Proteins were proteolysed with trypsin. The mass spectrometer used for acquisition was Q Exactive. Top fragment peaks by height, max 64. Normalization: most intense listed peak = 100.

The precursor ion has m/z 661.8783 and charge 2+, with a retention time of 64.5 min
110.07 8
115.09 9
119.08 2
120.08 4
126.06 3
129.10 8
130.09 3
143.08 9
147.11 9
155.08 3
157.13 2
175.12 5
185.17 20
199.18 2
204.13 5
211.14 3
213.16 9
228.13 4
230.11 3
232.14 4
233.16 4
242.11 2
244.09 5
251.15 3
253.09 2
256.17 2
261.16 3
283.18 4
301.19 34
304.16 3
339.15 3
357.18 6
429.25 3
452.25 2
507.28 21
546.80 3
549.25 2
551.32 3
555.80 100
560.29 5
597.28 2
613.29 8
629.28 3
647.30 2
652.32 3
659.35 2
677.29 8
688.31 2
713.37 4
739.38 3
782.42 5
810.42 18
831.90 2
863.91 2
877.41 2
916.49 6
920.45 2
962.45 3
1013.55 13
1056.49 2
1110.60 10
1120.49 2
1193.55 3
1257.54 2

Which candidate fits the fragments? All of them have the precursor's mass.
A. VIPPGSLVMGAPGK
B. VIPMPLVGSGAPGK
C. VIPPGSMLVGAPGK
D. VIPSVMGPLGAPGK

It's A: VIPPGSLVMGAPGK. Matching the b and y ions to the spectrum gives 13 for A, 9 for B, 11 for C and 9 for D.

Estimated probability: 99%
Ion assignments: 147.11 is y1 | 204.13 is y2 | 301.19 is y3 | 429.25 is y5 | 560.29 is y6 | 659.35 is y7 | 916.49 is y10 | 1013.55 is y11 | 507.28 is y11(2+) | 1110.60 is y12 | 555.80 is y12(2+) | 213.16 is b2 | 551.32 is b6 | 129.10 is y1-18 | 130.09 is y1-17 | 283.18 is y3-18 | 546.80 is y12-18(2+) | 185.17 is a2 | 155.08 is internal-PG | 211.14 is internal-IP | 242.11 is internal-PGS | 452.25 is internal-PPGSL
Likely interfering peptide: AALNEIIHDQSLPM(+15.99)EER, charge 3, m/z 661.32; its peaks: 143.08 is b2 | 175.12 is y1 | 256.17 is b3 | 304.16 is y2 | 677.29 is y5 | 877.41 is y7 | 1120.49 is y9